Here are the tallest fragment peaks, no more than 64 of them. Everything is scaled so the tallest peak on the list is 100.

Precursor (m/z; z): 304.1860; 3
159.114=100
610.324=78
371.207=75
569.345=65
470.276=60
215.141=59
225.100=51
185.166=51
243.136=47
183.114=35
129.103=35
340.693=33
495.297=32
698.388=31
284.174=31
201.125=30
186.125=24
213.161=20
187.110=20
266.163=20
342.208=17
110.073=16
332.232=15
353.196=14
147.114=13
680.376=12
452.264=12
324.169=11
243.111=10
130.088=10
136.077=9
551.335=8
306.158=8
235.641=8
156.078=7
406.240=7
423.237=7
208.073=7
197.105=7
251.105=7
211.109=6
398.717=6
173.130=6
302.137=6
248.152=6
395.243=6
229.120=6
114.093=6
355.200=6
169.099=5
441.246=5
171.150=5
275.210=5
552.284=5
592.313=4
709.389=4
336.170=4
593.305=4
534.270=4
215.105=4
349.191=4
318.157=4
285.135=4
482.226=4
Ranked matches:
1) VLEVVSHK	99%
Chemical formula: C41H71N11O12
Bonds covered: 7 of 7
From protein: Sorting nexin-31 (SNX31, Q8N9S9)
Location: 142-149
Protein's organism: Homo sapiens
Observed mass: 909.536 Da
Ion assignments:
147.114  y1
284.174  y2
371.207  y3
470.276  y4
235.641  y4^2
569.345  y5
698.388  y6
406.240  y7^2
213.161  b2
342.208  b3
129.103  y1-H2O
130.088  y1-NH3
266.163  y2-H2O
353.196  y3-H2O
452.264  y4-H2O
551.335  y5-H2O
680.376  y6-H2O
340.693  y6-H2O^2
185.166  a2
306.158  internal-VSH-H2O
324.169  internal-VSH
423.237  internal-VVSH
110.073  Imm-H

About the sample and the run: The biological source of the sample is Homo sapiens. Proteins were cut into peptides with trypsin. Method used for fragmentation: HCD.